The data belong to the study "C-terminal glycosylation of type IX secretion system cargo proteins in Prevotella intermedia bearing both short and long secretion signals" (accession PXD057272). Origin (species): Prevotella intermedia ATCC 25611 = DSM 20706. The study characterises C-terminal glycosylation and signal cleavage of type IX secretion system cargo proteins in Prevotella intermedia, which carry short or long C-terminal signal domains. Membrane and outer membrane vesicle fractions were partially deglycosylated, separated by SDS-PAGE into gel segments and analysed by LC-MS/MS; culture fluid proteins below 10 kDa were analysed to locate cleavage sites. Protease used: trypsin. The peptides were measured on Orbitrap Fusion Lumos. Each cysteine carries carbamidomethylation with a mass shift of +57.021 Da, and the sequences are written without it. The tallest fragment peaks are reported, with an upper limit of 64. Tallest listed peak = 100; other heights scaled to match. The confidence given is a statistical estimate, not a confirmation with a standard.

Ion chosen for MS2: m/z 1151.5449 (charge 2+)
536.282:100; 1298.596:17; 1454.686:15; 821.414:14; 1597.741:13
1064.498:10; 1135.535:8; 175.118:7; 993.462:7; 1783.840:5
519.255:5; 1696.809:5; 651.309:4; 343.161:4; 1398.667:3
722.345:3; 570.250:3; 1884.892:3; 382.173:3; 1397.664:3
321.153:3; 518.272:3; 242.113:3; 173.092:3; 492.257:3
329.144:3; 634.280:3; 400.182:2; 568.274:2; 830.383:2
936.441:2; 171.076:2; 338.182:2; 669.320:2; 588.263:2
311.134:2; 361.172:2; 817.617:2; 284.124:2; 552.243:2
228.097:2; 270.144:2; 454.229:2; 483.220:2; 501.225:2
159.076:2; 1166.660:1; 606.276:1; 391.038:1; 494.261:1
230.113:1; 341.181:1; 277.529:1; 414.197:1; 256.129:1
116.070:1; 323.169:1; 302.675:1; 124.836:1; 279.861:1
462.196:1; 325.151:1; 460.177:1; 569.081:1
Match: GTSTATSVE(+14.02)GVYAAGDVADPTYR [90%]
Modified residues: methylation on E9
Formula: C98H152N26O38
Calculated monoisotopic mass: 2301.0761 Da
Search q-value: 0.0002
Assignments: y1 at 175.12, y2 at 338.18, y4 at 536.28, y5 at 651.31, y6 at 722.35, y7 at 821.41, y8 at 936.44, y9 at 993.46, y10 at 1064.50, y11 at 1135.54, y11(2+) at 568.27, y12 at 1298.60, y13 at 1397.66, y14 at 1454.69, y15 at 1597.74, y16 at 1696.81, y17 at 1783.84, y18 at 1884.89, b2 at 159.08, b7 at 606.28, y2-NH3 at 321.15, y4-H2O at 518.27, y4-NH3 at 519.26, y5-NH3 at 634.28, b3-H2O at 228.10, b4-H2O at 329.14, b5-H2O at 400.18, b6-H2O at 501.23, b7-H2O at 588.26, b9-H2O at 830.38, internal TA at 173.09, internal ADP at 284.12, internal AGDV at 343.16, internal TSTA at 361.17, y13 iso1 at 1398.67